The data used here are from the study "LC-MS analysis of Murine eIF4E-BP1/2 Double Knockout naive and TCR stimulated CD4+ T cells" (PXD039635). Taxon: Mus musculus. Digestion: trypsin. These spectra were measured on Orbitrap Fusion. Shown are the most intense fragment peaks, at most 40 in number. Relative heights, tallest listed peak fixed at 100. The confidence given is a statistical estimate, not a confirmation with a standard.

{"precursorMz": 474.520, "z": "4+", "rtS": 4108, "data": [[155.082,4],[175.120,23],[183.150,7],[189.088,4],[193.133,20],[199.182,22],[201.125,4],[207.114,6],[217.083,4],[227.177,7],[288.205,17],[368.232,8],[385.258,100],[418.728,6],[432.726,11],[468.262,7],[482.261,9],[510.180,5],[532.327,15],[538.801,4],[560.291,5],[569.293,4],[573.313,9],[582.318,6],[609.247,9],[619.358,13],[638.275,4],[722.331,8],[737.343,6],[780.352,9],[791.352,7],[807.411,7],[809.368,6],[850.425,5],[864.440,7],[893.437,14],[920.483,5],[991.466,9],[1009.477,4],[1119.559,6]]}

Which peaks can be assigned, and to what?
y1 at 175.120 | y2 at 288.205 | y3 at 385.258 | y3^2 at 193.133 | y4 at 532.327 | y5 at 619.358 | b2 at 227.177 | b7 at 864.440 | b7^2 at 432.726 | b8^2 at 482.261 | b9^2 at 538.801 | b10^2 at 582.318 | y3-NH3 at 368.232 | b10-H2O^2 at 573.313 | a2 at 199.182 | int(LS) at 201.125 | int(PC(cm)NH) at 510.180 | int(PC(cm)NHV) at 609.247 | int(PC(cm)NHVL) at 722.331

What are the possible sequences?
IIKPC(cm)NHVLSLSFPIR
Chance of being right: 99%
Lower-ranked matches: none found

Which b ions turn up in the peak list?
b2, b7, b8, b9 and b10.

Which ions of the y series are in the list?
y1, y2, y3, y4 and y5.

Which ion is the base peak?
Identity of m/z 385.258: y3 - the last 3 residues (PIR), charge 1+.

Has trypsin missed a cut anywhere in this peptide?
No missed cleavages.